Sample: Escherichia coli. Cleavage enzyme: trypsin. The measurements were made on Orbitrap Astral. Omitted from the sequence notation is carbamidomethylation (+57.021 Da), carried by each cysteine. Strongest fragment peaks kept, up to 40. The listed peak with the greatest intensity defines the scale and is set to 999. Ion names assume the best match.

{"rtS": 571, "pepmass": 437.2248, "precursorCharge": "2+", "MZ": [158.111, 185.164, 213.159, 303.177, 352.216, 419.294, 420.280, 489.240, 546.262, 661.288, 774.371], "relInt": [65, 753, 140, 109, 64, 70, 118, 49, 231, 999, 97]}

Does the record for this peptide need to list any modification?
None.

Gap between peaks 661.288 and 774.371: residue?
The difference is 113.083, which corresponds to leucine or isoleucine (L/I), residue mass 113.084.

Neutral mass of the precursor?
Computed: 872.435 Da. Method: (m/z − 1.00728) × 2.

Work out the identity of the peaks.
ion	m/z
y3 +GAR	303.18
y5 +AD	489.24
y6 +G	546.26
y7 +D	661.29
y8 +I	774.37
b2 +VI	213.16
a2	185.16

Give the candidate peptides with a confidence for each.
VIDGADGAR
Confidence: high, 99%

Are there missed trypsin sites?
The peptide contains none.

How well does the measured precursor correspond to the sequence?
That is an error of -0.2 ppm, since the calculated m/z is 437.2249.